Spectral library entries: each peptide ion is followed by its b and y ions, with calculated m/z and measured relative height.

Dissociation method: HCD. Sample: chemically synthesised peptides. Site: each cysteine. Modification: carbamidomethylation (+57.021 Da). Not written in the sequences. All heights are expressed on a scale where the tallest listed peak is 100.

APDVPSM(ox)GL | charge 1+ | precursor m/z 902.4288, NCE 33
- {132.102, 1} <y1+>
- {169.097, 6} <b2+>
- {189.123, 2} <y2+>
- {284.124, 38} <b3+>
- {336.159, 23} <y3+>
- {383.193, 15} <b4+>
- {423.191, 16} <y4+>
- {480.245, 3} <b5+>
- {520.244, 100} <y5+>
- {567.277, 2} <b6+>
- {619.312, 6} <y6+>
- {714.313, 1} <b7+>
- {771.334, 1} <b8+>
- {831.392, 3} <y8+>

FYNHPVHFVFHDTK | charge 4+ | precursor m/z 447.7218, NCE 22
- {147.113, 1} <y1+>
- {248.160, 14} <y2+>
- {311.139, 3} <b2+>
- {409.549, 5} <y10+++>
- {448.214, 100} <b7++>
- {455.235, 1} <y11+++>
- {493.249, 22} <y12+++>
- {514.242, 16} <b12+++>
- {515.759, 3} <y8++>
- {521.748, 3} <b8++>
- {547.604, 19} <y13+++>
- {571.283, 1} <b9++>
- {613.819, 9} <y10++>
- {647.315, 5} <y5+>

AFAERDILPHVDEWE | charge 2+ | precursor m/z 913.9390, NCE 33
- {148.060, 3} <y1+>
- {219.113, 4} <b2+>
- {290.150, 2} <b3+>
- {334.140, 7} <y2+>
- {402.206, 2} <b7++>
- {458.748, 4} <b8++>
- {507.274, 12} <b9++>
- {569.282, 2} <y9++>
- {575.294, 2} <b5+>
- {575.804, 43} <b10++>
- {625.338, 10} <b11++>
- {677.278, 2} <y5+>
- {682.852, 41} <b12++>
- {690.321, 15} <b6+>
- {747.373, 34} <b13++>
- {803.405, 16} <b7+>
- {814.337, 6} <y6+>
- {840.412, 5} <b14++>
- {911.389, 23} <y7+>
- {916.489, 100} <b8+>
- {1013.541, 7} <b9+>
- {1024.473, 3} <y8+>
- {1150.600, 14} <b10+>
- {1249.669, 3} <b11+>
- {1364.696, 3} <b12+>
- {1493.738, 2} <b13+>

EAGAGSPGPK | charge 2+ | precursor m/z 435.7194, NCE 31
- {147.113, 16} <y1+>
- {244.166, 5} <y2+>
- {301.187, 4} <y3+>
- {307.169, 4} <y7++>
- {398.240, 46} <y4+>
- {485.272, 12} <y5+>
- {542.293, 100} <y6+>
- {613.330, 7} <y7+>
- {670.352, 54} <y8+>

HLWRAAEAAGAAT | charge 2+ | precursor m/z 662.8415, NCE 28
- {120.066, 12} <y1+>
- {191.103, 12} <y2+>
- {251.150, 17} <b2+>
- {432.727, 6} <b7++>
- {503.764, 28} <b9++>
- {532.275, 75} <b10++>
- {567.794, 100} <b11++>
- {594.312, 10} <y12++>
- {603.312, 68} <b12++>
- {864.448, 9} <b7+>
- {1006.522, 9} <b9+>
- {1063.543, 14} <b10+>
- {1074.533, 17} <y11+>
- {1134.580, 13} <b11+>
- {1187.617, 8} <y12+>
- {1205.617, 7} <b12+>

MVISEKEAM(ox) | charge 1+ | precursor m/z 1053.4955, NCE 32
- {166.053, 7} <y1+>
- {231.116, 48} <b2+>
- {344.200, 31} <b3+>
- {431.232, 14} <b4+>
- {494.228, 54} <y4+>
- {560.275, 19} <b5+>
- {623.271, 9} <y5+>
- {688.370, 16} <b6+>
- {710.303, 28} <y6+>
- {817.412, 100} <b7+>
- {888.450, 49} <b8+>